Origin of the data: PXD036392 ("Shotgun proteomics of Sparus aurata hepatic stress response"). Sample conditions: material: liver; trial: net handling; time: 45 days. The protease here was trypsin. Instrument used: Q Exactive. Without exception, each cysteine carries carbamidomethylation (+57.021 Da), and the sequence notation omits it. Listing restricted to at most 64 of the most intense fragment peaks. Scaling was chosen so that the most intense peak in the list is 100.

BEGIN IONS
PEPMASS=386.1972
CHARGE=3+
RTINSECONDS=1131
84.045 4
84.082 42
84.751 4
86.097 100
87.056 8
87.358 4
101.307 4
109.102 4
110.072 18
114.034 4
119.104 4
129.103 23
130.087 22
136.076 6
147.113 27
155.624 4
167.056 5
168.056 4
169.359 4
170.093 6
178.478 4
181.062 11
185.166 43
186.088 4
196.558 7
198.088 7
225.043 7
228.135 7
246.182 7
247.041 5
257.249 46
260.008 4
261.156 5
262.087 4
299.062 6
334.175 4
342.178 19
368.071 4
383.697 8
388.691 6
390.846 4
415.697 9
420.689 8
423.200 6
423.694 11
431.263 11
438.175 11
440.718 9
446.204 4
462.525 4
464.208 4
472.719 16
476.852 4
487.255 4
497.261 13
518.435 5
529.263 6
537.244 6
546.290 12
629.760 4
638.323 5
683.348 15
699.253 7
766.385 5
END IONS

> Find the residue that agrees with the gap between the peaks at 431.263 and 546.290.
A residue mass of 115.027, that of aspartate (D), matches the observed gap of 115.027.

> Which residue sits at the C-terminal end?
Lysine, i.e. K.

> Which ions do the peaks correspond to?
y1: 147.11
y2: 246.18
y4: 431.26
y5: 546.29
y6: 683.35
y6++: 342.18
y7++: 415.70
y8++: 472.72
y9++: 529.26
y1-H2O: 129.10
y1-NH3: 130.09
y7-CH4SO: 766.39
y7-CH4SO++: 383.70
y8-CH4SO++: 440.72
y8-NH3++: 464.21
y9-CH4SO++: 497.26
a2: 185.17
int AN: 186.09
int IN: 228.14
int NM[Oxidation]: 262.09
int HDAN: 438.18
imm. K-NH3: 84.08
imm. L/I: 86.10
imm. N: 87.06
imm. H: 110.07

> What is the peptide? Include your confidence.
VINM[Oxidation]HDANVK
Confidence: 0.99